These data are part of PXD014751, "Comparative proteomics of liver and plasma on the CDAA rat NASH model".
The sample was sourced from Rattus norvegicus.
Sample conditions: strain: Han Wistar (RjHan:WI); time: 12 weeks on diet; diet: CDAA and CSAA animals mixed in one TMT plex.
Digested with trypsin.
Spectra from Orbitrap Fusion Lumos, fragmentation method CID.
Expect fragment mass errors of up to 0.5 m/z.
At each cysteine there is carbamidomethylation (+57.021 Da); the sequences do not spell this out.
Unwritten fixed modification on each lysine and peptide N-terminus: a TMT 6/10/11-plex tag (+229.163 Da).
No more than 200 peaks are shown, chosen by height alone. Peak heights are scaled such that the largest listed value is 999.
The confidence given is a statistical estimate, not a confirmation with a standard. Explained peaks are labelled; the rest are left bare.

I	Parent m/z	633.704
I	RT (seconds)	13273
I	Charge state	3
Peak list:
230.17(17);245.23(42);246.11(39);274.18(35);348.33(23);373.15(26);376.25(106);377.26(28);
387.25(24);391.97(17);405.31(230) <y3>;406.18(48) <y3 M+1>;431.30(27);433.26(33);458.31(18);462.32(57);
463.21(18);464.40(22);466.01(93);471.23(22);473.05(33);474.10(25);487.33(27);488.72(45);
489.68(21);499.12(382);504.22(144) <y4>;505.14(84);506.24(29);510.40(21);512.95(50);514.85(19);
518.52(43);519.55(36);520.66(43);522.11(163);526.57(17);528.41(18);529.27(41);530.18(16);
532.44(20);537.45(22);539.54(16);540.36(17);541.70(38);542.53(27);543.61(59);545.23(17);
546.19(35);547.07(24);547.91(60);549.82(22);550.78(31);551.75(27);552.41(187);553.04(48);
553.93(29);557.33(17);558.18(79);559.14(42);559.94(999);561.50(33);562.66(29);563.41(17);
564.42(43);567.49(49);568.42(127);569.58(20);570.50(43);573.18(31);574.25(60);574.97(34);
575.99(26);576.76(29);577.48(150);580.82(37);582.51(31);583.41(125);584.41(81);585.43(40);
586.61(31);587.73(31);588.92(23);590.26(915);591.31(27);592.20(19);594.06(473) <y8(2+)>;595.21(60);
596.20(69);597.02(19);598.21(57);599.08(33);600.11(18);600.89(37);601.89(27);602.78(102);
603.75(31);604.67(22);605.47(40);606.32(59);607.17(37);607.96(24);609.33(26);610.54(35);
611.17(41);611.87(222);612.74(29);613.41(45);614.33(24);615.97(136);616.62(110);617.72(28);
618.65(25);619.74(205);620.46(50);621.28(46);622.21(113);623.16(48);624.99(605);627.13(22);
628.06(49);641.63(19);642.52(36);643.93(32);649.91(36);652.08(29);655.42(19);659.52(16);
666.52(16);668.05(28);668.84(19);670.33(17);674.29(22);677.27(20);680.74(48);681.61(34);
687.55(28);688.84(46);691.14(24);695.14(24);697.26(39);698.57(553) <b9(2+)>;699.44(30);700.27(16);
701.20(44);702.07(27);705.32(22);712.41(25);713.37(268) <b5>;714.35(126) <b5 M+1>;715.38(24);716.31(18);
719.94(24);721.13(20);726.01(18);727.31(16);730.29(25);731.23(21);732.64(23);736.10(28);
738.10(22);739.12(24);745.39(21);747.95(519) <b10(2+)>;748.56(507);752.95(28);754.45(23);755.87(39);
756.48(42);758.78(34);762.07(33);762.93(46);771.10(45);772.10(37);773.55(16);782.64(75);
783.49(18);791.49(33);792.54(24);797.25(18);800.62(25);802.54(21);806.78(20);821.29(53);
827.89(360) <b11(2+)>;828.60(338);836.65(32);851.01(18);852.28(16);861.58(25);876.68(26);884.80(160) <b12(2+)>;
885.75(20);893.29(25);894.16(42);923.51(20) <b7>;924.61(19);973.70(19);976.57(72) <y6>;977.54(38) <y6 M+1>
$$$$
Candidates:
1. IDPSAPLDKVCLL	0.95
Molecular formula: C80[13C]8H149N17[15N]2O24S | Calculated monoisotopic mass: 1898.0953 Da | Share of listed intensity explained: 22% | Bonds covered: 6 of 12 | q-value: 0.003 | Specificity: one end was not made by the enzyme | Residues the ladder does not order: I1-A5, P6-L7, D8-K9